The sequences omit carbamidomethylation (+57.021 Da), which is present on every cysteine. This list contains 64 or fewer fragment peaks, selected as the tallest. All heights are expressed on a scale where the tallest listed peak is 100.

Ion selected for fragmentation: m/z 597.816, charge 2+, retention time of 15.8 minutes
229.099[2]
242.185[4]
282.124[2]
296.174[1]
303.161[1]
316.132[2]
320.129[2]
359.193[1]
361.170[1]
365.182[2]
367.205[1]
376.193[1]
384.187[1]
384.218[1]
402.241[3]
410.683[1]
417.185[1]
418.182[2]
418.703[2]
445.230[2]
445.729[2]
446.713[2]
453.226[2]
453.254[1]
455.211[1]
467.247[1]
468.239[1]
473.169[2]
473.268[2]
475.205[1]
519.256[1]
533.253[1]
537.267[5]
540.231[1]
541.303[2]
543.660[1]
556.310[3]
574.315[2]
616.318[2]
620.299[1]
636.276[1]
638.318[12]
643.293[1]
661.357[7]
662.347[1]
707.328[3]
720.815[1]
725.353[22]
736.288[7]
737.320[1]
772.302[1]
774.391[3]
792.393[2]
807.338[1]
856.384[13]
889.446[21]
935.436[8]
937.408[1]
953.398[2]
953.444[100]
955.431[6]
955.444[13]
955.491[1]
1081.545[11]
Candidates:
* IKPMSTATM[Oxidation]AK (0.99)
Theoretical neutral mass: 1193.6148 Da
Matched intensity: 70%
Bonds covered: 7 of 10
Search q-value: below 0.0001
Observed mass: 1193.617 Da
Ions assigned:
* 953.444 = y9
* 725.353 = y7
* 889.446 = y9-CH4SO
* 856.384 = y8
* 638.318 = y6
* 1081.545 = y10
* 935.436 = y9-H2O
* 537.267 = y5
* 242.185 = b2
* 707.328 = y7-H2O
* 792.393 = y8-CH4SO
* 316.132 = int. PMS
* 229.099 = int. PM
* 320.129 = int. MST
* 473.268 = y5-CH4SO
* 365.182 = y3
* 574.315 = y6-CH4SO
* 519.256 = y5-H2O
* 453.254 = b4-NH3
* 620.299 = y6-H2O
* 361.170 = int. STAT

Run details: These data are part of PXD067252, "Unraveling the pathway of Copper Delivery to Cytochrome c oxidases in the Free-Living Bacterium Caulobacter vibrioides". Species sampled: Caulobacter vibrioides NA1000. Conditions of this sample: strain: NA1000; material: whole cells. The enzyme used for digestion was trypsin. Instrument | timsTOF Pro.